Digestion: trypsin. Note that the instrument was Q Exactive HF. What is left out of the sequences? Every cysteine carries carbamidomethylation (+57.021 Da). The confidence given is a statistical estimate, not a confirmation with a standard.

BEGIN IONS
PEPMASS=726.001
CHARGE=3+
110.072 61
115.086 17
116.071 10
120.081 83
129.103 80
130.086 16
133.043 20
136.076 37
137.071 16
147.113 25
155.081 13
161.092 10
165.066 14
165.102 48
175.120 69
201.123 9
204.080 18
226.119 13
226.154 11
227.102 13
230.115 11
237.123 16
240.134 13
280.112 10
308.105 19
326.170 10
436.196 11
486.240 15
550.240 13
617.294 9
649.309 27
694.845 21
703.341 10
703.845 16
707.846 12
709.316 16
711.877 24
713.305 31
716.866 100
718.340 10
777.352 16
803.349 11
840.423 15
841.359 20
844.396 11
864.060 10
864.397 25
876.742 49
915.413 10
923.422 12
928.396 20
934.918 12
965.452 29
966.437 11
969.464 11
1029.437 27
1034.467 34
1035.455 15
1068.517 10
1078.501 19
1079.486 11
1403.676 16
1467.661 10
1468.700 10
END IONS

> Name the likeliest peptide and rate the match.
FCGSEKPEVITSQYNNM[Oxidation]R 99%

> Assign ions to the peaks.
120.081 (F immonium) | 133.043 (C(cam) immonium) | 136.076 (Y immonium) | 175.120 (y1) | 280.112 (a2) | 308.105 (b2) | 326.170 (internal-PEV) | 436.196 (y3) | 486.240 (y4-CH4SO) | 550.240 (y4) | 713.305 (y5) | 841.359 (y6) | 864.397 (y7-CH4SO) | 928.396 (y7) | 1029.437 (y8) | 1034.467 (b9) | 1467.661 (y12)

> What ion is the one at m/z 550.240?
The signal at m/z 550.240 corresponds to y4, namely the last 4 residues (NNMR), charge 1+.